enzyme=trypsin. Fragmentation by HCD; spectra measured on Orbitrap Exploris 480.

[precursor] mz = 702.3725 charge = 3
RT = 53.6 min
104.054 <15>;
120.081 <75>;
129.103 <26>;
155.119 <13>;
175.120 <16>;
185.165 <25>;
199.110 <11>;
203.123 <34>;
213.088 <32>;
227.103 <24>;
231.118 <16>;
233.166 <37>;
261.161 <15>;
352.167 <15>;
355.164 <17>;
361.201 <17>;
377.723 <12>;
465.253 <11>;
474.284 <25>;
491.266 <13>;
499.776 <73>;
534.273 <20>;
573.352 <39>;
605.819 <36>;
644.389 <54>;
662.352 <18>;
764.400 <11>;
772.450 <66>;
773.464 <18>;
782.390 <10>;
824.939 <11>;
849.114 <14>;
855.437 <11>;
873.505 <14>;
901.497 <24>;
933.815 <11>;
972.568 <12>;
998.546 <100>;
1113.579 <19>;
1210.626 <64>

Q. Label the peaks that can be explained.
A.
  175.12 y_1
  361.20 y_2
  474.28 y_3
  573.35 y_4
  644.39 y_5
  772.45 y_6
  901.50 y_7
  998.55 y_8
  499.78 y_8^2
  1113.58 y_9
  1210.63 y_10
  605.82 y_10^2
  662.35 y_11^2
  231.12 b_2
  782.39 b_7
  491.27 y_8-NH3^2
  203.12 a_2
  199.11 int PE-CO
  213.09 int PD
  227.10 int PE
  233.17 int FL-CO
  261.16 int FL
  352.17 int GFF
  355.16 int PEQ
  465.25 int LGFF
  104.05 M immonium
  120.08 F immonium

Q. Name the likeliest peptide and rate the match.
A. VMSLGFFLPDPEQAVIWR
Estimated probability: 0.99

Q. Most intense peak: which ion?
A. The ion observed at m/z 998.546 is y_8. It represents the last 8 residues (PEQAVIWR), charge 1+.

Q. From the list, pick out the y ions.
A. y1, y2, y3, y4, y5, y6, y7, y8, y9, y10 and y11.

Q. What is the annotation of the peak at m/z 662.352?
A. The peak at m/z 662.352 belongs to y_11^2, i.e. the last 11 residues (LPDPEQAVIWR), charge 2+.

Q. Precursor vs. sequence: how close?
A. Theoretical m/z 702.3678; mass error +6.7 ppm.